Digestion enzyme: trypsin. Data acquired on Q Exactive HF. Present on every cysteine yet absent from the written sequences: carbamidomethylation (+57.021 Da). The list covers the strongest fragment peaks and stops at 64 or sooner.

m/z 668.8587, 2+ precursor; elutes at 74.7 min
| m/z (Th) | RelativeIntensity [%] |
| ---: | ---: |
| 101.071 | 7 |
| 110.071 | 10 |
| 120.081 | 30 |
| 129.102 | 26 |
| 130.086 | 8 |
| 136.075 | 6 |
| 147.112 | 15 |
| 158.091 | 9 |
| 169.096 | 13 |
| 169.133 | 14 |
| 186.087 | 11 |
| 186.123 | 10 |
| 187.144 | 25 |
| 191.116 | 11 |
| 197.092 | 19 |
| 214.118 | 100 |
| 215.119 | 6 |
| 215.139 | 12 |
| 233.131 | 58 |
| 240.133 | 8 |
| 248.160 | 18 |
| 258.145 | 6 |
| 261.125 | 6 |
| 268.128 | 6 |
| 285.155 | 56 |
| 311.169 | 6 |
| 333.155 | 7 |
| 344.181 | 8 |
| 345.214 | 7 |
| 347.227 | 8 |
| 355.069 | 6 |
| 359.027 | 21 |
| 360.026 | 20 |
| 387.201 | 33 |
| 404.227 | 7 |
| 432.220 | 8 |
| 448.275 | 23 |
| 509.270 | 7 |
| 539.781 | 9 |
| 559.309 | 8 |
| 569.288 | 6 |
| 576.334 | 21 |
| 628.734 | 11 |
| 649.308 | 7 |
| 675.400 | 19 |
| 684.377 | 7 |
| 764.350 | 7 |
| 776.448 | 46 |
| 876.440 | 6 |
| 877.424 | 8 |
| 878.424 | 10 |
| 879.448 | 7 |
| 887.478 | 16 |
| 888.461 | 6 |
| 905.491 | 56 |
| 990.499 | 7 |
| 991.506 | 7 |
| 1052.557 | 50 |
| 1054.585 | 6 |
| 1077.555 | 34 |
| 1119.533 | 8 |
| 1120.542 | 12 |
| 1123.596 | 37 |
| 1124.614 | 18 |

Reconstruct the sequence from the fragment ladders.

A neutral mass of 1335.703 Da follows from the precursor at m/z 668.8587 with charge 2+.

y series read C-terminus first; origin at water plus a proton (19.018):
y1 147.112: +128.094 = K
y2 248.160: +101.048 = T
y3 347.227: +99.067 = V
y4 448.275: +101.048 = T
y5 576.334: +128.059 = Q
y6 675.400: +99.066 = V
y7 776.448: +101.048 = T
y8 905.491: +129.043 = E
y9 1052.557: +147.066 = F
y10 1123.596: +71.039 = A
From the end of the y ladder to the whole peptide (MH+): 213.11 = maybe G + R, or N + V; order not shown

b ladder as read from the N-terminus, with a proton (1.007) as the base:
b2 214.118: +213.111 = maybe G + R, or N + V; order not shown
b3 285.155: +71.037 = A
b4 432.220: +147.065 = F

These singly charged ions give only part of the sequence: (213.111 Da)AFETVQTVTK.

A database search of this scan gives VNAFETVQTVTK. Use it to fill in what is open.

213.111: VN, 213.111 by calculation
Peptide mass: 1335.703 Da (calculated).

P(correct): 0.99
Fragment annotation:
ion	m/z
imm Q	101.07
imm F	120.08
y1-H2O	129.10
y1-NH3	130.09
y1	147.11
int. NA-CO	158.09
int. NA	186.09
a2	186.12
b2-NH3	197.09
b2	214.12
y2	248.16
b3-NH3	268.13
b3	285.16
int. NAF	333.16
y3	347.23
a4	404.23
b4	432.22
y4	448.28
y5-NH3	559.31
y5	576.33
y6	675.40
y7	776.45
y8-H2O	887.48
y8-NH3	888.46
y8	905.49
y9	1052.56
y10	1123.60